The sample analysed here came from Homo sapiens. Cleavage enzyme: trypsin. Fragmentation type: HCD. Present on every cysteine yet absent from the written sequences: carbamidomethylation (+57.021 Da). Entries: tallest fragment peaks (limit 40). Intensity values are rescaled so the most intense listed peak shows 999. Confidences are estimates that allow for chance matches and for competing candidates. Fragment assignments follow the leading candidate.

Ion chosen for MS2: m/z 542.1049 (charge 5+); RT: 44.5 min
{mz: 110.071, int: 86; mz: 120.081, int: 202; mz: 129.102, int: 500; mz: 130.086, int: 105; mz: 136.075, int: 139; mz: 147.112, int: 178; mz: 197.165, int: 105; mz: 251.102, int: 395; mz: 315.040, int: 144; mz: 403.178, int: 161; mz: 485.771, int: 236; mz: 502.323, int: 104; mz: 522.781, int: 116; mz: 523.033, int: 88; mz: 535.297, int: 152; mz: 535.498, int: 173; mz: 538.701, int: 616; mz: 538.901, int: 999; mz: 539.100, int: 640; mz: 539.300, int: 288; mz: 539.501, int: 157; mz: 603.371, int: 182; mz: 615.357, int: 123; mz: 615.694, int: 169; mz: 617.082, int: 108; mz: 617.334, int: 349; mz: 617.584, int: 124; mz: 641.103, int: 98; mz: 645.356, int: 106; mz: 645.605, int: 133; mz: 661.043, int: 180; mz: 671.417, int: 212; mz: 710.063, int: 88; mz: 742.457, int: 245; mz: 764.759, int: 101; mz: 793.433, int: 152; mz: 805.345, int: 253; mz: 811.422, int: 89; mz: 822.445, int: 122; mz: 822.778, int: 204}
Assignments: y1 +K = 147.112 | y4 +LLE = 502.323 | y5 +T = 603.371 | y15+++ = 615.357 | y16+++ +H = 661.043 | y17+++ +F = 710.063 | y19+++ +SY = 793.433 | y20+++ +S = 822.445 | y1-H2O = 129.102 | y1-NH3 = 130.086 | precursor-NH3^5 = 538.701 | immonium H = 110.071 | immonium F = 120.081 | immonium Y = 136.075 | precursor-NH3^5 iso1 = 538.901 | precursor-NH3^5 iso2 = 539.100 | precursor-NH3^5 iso3 = 539.300 | y15+++ iso1 = 615.694 | y20+++ iso1 = 822.778
Sequence: KLSSYFHFREPVELKNKTLLEK
ID confidence: 90%
Alternatives: nothing close
Modified residues: none
Molecular formula: C126H200N32O34
Calculated mass: 2705.4905 Da
Matched intensity: 59%
Cleavages seen: 8 of 21
Source protein: Radial spoke head protein 9 homolog (RSPH9, Q9H1X1)
Residues: 183-204
Organism: Homo sapiens
Observed mass: 2705.488 Da
Order not shown by the fragments: K1-L2, S4-Y5, F8-K17, L19-E21